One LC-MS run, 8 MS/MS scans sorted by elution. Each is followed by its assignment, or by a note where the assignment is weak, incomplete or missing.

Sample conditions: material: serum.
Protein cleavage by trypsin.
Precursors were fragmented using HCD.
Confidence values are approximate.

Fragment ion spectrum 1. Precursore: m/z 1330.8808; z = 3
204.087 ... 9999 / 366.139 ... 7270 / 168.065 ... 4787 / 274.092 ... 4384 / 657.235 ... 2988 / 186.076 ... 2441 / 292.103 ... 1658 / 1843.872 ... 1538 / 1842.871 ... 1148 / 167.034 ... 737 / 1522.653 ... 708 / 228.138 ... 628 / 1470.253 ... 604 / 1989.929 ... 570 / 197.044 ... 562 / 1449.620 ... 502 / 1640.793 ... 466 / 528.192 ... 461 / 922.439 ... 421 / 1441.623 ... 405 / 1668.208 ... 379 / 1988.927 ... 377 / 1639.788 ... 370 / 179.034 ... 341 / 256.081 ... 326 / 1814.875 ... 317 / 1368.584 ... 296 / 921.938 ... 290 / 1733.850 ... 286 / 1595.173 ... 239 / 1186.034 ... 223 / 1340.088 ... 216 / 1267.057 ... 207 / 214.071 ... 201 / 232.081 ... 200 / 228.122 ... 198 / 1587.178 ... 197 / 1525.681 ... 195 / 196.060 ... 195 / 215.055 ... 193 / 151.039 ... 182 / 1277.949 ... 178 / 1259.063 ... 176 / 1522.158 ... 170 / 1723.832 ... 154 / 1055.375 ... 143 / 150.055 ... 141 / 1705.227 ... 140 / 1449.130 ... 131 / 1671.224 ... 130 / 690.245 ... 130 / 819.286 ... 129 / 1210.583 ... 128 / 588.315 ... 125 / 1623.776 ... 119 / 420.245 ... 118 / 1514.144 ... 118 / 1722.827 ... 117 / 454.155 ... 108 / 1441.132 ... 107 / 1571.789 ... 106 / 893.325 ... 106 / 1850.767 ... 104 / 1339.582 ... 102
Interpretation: no peptide assigned

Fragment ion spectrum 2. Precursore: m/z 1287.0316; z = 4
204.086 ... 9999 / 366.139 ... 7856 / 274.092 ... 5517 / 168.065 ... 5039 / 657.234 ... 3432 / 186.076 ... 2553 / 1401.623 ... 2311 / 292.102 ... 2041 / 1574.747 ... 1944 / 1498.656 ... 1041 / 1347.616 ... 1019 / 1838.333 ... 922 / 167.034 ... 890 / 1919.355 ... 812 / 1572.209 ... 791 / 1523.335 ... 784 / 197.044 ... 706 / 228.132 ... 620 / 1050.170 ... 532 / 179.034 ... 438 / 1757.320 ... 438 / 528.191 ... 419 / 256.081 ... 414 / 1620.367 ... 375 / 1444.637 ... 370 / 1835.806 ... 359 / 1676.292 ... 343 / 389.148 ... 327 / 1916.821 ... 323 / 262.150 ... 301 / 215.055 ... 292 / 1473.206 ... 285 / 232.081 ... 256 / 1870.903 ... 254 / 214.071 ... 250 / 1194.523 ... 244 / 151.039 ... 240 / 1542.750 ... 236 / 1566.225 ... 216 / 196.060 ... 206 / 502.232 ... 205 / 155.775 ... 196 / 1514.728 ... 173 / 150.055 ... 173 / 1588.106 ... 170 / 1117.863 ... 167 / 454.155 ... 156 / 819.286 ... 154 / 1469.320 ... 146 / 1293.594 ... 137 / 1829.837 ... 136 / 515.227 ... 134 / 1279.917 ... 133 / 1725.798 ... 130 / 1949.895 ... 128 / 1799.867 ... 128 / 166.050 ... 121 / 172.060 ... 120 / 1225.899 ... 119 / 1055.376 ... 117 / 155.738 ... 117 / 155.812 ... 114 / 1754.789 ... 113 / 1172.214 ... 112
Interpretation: no peptide assigned

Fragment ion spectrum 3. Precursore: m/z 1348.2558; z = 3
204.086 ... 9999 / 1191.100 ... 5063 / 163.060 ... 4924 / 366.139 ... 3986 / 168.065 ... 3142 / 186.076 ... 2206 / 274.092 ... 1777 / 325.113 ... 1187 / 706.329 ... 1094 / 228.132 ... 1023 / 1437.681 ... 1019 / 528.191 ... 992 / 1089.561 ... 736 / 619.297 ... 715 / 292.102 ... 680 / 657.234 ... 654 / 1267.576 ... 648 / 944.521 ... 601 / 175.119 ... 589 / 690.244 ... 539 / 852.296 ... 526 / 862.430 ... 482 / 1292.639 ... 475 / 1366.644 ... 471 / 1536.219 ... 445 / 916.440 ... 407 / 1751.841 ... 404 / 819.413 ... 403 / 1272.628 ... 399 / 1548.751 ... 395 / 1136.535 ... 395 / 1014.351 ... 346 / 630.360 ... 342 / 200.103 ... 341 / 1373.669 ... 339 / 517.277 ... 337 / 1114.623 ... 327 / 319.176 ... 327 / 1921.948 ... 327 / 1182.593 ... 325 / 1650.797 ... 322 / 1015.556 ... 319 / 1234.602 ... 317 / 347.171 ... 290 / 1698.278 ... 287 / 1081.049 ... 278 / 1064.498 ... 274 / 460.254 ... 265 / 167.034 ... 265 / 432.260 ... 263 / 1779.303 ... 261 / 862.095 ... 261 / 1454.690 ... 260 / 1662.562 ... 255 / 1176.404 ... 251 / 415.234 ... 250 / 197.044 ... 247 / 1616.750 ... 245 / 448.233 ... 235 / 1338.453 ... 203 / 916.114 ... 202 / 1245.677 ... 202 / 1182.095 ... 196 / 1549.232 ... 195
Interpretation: AGAFLGLTNVAVMNLSGNC[+57.0215]LR carrying about 1865 Da of N-glycan of unsettled composition 0.90
Assigned peaks: 168.065: HexNAc-2H2O; 175.119: y1+; 186.076: HexNAc-H2O; 200.103: b3+; 204.086: HexNAc; 228.132: int(NL); 319.176: a4+; 347.171: b4+; 366.139: HexHexNAc; 432.260: a5+; 448.233: y3+; 460.254: b5+; 517.277: b6+; 528.191: Hex2HexNAc; 619.297: y5+; 630.360: b7+; 706.329: y6+; 819.413: y7+; 862.095: Y2+++; 862.430: Y2+++ M+1; 916.114: Y3+++; 916.440: Y3+++ M+1; 944.521: b10+; 1015.556: b11+; 1064.498: y9+; 1089.561: Y0++; 1114.623: b12+; 1191.100: Y1++; 1234.602: y11+; 1292.639: Y2++; 1373.669: Y3++; 1454.690: Y4++; 1548.751: y14+

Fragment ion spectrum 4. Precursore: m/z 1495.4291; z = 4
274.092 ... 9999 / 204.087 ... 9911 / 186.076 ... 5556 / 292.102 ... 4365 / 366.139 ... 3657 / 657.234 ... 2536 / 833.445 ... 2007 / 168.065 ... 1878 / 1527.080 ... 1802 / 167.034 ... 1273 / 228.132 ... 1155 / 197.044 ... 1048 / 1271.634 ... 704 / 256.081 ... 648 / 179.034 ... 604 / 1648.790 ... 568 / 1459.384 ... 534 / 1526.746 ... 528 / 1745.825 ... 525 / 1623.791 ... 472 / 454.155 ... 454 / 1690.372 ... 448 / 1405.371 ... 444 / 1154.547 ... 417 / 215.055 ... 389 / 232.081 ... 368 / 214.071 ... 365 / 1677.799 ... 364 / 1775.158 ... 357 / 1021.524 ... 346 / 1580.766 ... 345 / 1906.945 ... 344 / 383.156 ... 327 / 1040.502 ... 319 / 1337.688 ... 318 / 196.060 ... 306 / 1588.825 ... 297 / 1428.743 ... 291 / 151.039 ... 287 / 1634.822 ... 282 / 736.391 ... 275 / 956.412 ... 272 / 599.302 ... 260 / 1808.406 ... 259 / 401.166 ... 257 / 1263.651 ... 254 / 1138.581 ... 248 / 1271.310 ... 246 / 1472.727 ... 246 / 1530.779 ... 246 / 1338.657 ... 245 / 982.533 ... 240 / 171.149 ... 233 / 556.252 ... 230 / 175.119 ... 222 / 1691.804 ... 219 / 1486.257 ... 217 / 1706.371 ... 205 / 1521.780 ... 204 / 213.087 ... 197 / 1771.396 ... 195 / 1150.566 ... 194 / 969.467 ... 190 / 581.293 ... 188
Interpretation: unknown

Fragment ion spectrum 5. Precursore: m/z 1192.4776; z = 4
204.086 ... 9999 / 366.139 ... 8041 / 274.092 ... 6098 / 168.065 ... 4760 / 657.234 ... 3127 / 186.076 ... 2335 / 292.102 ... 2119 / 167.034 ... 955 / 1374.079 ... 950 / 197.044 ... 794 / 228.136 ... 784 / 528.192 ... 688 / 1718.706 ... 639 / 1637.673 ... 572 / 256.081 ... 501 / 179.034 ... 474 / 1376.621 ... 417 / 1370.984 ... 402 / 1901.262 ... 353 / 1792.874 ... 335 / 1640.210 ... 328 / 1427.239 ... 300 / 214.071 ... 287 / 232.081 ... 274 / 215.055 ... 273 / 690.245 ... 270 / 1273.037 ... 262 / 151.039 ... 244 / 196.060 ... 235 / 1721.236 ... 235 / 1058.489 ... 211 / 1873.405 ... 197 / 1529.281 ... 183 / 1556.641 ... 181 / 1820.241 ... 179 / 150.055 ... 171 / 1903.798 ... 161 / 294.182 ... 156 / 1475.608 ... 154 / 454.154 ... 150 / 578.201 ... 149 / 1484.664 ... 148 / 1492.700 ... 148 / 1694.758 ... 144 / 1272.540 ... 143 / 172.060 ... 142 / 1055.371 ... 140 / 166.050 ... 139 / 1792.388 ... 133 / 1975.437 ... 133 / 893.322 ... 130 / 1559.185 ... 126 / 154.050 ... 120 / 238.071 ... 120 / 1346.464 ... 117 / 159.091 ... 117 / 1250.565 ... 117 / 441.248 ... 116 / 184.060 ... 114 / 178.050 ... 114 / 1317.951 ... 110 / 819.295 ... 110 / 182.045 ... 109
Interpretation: unidentified

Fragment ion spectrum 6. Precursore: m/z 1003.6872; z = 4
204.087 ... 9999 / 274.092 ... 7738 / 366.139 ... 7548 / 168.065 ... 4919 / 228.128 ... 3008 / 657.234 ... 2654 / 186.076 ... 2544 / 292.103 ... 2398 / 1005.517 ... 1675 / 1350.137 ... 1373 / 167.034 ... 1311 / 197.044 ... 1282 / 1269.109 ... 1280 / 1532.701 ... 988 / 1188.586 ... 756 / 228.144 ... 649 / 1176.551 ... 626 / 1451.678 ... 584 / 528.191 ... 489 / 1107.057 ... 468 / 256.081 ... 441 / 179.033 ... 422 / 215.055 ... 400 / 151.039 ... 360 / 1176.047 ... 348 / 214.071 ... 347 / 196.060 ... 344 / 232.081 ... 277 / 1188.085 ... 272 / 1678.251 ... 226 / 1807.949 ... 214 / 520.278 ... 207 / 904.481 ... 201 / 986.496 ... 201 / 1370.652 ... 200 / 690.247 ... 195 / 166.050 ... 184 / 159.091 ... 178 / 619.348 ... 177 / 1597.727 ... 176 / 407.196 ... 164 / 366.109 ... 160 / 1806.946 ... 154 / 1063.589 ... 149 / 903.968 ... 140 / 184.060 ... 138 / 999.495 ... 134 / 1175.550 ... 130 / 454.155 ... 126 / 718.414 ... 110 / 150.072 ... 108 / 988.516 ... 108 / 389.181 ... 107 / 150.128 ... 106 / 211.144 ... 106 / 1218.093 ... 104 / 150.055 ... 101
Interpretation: LPYQGN[+2204.7724]ATMLVVLMEK 0.90
Chemical formula: C165H271N25O84S2
Theoretical neutral mass: 4010.7144 Da
Mass error: +1.3 ppm
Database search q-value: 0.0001
Assigned peaks: 168.065: HexNAc-2H2O; 186.076: HexNAc-H2O; 204.087: HexNAc; 211.144: b2+; 274.092: NeuAc-H2O; 292.103: NeuAc; 366.139: HexHexNAc; 389.181: y3-H2O+; 407.196: y3+; 520.278: y4+; 528.191: Hex2HexNAc; 619.348: y5+; 657.234: HexHexNAcNeuAc; 718.414: y6+; 903.968: Y0++; 1005.517: Y1++; 1063.589: y9+; 1107.057: Y2++; 1188.085: Y3++; 1188.586: Y3++ M+1; 1269.109: Y4++; 1350.137: Y5++; 1806.946: Y0+; 1807.949: Y0+ M+1

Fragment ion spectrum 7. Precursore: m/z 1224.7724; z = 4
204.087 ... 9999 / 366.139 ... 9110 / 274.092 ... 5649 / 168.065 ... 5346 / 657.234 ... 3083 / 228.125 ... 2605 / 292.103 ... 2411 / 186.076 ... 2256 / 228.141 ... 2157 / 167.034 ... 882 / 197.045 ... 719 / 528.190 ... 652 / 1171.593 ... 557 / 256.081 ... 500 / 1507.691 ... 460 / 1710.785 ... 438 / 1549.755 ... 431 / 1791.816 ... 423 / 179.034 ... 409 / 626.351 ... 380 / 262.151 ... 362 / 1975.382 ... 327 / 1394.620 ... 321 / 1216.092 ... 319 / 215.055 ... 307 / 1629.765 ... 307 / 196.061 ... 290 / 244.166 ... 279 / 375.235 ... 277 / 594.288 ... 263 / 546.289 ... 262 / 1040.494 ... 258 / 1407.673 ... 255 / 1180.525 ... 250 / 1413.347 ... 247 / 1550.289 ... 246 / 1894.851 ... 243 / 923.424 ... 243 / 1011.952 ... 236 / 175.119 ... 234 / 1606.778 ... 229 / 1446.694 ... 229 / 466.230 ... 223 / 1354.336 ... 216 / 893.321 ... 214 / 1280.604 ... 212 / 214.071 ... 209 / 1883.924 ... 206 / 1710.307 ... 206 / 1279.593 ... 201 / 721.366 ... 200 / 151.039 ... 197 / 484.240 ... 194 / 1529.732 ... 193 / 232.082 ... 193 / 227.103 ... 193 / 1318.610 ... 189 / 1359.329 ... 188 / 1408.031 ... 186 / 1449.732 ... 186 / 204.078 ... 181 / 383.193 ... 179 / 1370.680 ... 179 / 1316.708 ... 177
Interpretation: unidentified

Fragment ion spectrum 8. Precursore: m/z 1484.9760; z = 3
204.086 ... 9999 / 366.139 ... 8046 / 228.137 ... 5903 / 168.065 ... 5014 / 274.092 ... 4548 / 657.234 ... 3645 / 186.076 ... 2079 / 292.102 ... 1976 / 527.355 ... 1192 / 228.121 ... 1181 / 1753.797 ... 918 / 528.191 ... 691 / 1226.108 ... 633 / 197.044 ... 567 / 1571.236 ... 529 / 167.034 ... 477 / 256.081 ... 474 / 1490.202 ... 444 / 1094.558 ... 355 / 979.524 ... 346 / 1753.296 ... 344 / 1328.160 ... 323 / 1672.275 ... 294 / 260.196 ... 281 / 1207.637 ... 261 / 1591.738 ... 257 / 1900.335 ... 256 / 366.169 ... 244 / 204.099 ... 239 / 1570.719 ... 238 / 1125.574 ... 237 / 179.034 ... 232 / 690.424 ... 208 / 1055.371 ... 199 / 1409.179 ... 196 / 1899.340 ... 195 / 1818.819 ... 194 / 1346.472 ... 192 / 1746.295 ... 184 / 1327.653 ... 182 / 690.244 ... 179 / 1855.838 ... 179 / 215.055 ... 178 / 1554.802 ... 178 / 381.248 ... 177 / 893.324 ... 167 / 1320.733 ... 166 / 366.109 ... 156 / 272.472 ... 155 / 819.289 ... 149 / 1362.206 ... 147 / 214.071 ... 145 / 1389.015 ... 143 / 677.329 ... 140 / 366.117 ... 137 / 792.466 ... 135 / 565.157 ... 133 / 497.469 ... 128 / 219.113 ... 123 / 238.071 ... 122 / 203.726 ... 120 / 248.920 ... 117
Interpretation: AFITN[+2204.7724]FSM[+15.9949]IIDGMTYPGIIK 0.90
Chemical formula: C188H298N28O90S2
Theoretical neutral mass: 4451.9044 Da
Mass error: +0.4 ppm
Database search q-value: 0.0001
Assigned peaks: 168.065: HexNAc-2H2O; 186.076: HexNAc-H2O; 204.086: HexNAc; 219.113: b2+; 260.196: y2+; 274.092: NeuAc-H2O; 292.102: NeuAc; 366.139: HexHexNAc; 381.248: int(PGII); 527.355: y5+; 528.191: Hex2HexNAc; 657.234: HexHexNAcNeuAc; 677.329: b6-NH3+; 690.424: y6+; 979.524: y9+; 1094.558: y10+; 1207.637: y11+; 1226.108: Y1++; 1320.733: y12+; 1327.653: Y2++; 1328.160: Y2++ M+1; 1554.802: y14+; 1570.719: Y5++; 1818.819: b16+